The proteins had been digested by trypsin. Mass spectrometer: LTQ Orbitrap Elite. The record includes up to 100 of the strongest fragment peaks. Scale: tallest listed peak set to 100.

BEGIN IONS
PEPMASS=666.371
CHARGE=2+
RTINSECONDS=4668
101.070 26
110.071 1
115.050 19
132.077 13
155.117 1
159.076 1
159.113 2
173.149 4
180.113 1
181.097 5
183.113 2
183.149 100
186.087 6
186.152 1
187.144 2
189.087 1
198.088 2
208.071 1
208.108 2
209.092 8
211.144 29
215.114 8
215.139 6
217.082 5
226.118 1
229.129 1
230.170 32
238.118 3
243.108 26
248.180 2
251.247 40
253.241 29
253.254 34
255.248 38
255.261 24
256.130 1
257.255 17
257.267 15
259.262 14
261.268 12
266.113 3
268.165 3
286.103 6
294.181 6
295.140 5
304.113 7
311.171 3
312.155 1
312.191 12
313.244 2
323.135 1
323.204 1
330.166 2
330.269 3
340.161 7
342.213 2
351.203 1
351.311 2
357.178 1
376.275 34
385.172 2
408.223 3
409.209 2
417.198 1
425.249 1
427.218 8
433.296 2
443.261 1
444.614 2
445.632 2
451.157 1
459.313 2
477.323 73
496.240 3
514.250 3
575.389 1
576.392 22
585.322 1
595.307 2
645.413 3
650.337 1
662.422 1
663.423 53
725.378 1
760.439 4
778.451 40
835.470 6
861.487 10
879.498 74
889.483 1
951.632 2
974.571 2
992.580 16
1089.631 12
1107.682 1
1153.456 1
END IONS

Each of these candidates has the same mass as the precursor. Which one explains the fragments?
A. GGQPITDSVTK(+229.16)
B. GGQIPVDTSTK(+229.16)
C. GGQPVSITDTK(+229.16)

A
Matched b and y ions per candidate: 11 for A, 6 for B and 7 for C.

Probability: 90%
Fragment annotation: {"Imm-Q": 101.070, "b2": 115.050, "internal PI-CO": 183.149, "internal GQ": 186.087, "internal IT-CO": 187.144, "internal TD-CO": 189.087, "internal PI": 211.144, "a3": 215.114, "internal IT": 215.139, "internal TD": 217.082, "internal QP": 226.118, "whole tag": 230.170, "b3": 243.108, "internal TDS-H2O": 286.103, "internal PIT-H2O": 294.181, "internal TDS": 304.113, "internal ITD-H2O": 312.155, "internal PIT": 312.191, "b4-NH3": 323.135, "internal ITD": 330.166, "b4": 340.161, "y1": 376.275, "internal ITDS": 417.198, "internal PITD": 427.218, "y2-H2O": 459.313, "y2": 477.323, "internal PITDS": 514.250, "y3": 576.392, "y4-H2O": 645.413, "y4": 663.423, "y5-H2O": 760.439, "y5": 778.451, "y6-H2O": 861.487, "y6": 879.498, "y7-H2O": 974.571, "y7": 992.580, "y8": 1089.631}